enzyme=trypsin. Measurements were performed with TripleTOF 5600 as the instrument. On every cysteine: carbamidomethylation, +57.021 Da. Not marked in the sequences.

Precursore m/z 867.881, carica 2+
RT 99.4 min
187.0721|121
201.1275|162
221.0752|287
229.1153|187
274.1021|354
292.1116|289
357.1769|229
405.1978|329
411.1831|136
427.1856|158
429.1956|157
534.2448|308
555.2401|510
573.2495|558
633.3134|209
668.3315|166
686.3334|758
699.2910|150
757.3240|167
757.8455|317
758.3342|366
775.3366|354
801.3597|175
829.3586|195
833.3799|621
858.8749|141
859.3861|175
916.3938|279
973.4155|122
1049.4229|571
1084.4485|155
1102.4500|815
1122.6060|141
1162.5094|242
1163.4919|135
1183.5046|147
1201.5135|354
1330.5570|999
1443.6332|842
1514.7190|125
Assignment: DLQSEIDDGEVEIADS
Confidence: 0.99
Runners-up: -
Calculated mass: 1733.7479 Da | Matched intensity: 76% | Bonds covered: 12 of 15 | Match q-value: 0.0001 | Stretches of unproven order: D1-L2, S4-E5, D15-S16
Labelled peaks: 187.07 (internal GE), 221.08 (y2), 229.12 (b2), 274.10 (y3-H2O), 292.11 (y3), 357.18 (b3), 405.20 (y4), 427.19 (b4-NH3), 429.20 (internal EIAD), 534.24 (y5), 555.24 (b5-H2O), 573.25 (b5), 633.31 (y6), 668.33 (b6-H2O), 686.33 (b6), 801.36 (b7), 858.87 (prec-H2O²⁺), 916.39 (b8), 973.42 (b9), 1049.42 (y10), 1084.45 (b10-H2O), 1102.45 (b10), 1162.51 (y11), 1183.50 (b11-H2O), 1201.51 (b11), 1330.56 (b12), 1443.63 (b13)